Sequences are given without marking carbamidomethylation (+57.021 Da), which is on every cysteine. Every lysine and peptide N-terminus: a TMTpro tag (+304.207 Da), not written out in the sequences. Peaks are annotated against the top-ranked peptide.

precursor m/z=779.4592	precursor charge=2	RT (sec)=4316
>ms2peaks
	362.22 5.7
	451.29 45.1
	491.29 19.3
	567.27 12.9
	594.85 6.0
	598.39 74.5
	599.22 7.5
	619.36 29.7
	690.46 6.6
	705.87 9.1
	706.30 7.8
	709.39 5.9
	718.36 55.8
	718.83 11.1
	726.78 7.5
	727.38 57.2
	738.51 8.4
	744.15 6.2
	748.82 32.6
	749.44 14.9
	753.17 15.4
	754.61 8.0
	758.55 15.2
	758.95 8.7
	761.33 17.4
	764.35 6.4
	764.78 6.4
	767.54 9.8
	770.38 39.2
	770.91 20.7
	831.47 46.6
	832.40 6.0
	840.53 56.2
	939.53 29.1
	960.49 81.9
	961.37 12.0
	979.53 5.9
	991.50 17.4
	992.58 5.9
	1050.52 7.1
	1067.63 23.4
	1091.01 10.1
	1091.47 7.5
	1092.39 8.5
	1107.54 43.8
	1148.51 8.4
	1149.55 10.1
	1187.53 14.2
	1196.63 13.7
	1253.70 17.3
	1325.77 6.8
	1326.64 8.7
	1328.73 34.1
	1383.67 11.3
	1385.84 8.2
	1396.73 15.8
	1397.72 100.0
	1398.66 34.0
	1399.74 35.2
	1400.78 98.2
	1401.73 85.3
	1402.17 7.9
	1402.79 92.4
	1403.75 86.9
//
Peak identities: y(1) at 451.29; y(2) at 598.39; y(3) at 727.38; y(4) at 840.53; y(5) at 939.53; y(6) at 1067.63; y(7) at 1196.63; b(1) at 362.22; b(2) at 491.29; b(3) at 619.36; b(4) at 718.36; b(5) at 831.47; b(6) at 960.49; b(7) at 1107.54; y(3)-H2O at 709.39; y(6)-NH3 at 1050.52; a(4) at 690.46; precursor-H2O(2+) at 770.38; y(2) iso1 at 599.22; b(5) iso1 at 832.40; b(6) iso1 at 961.37
Proposed sequence: GEQVLEFK
Estimated confidence: 0.99
Modified residues: only the fixed ones | Calculated mass: 1556.9059 Da | Precursor error: -1.3 ppm | Protein match: Glycogen debranching enzyme (KY5_6311c, A0A291QHX7) | Location: 243-250 | Neutral mass: 1556.904 Da

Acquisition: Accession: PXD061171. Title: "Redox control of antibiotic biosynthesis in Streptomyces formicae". Species sampled: Streptomyces formicae. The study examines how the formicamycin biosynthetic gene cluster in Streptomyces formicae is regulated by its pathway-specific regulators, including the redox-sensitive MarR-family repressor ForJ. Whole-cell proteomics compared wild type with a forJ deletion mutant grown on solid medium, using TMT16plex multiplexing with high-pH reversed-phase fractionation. Experimental condition: material: whole-cell biomass; medium: SFM agar; time: 5 days growth. Proteins were subjected to digestion with trypsin. Precursors were fragmented using CID; instrument: Orbitrap Eclipse. Fragment masses are of low resolution, good to about 0.5 m/z.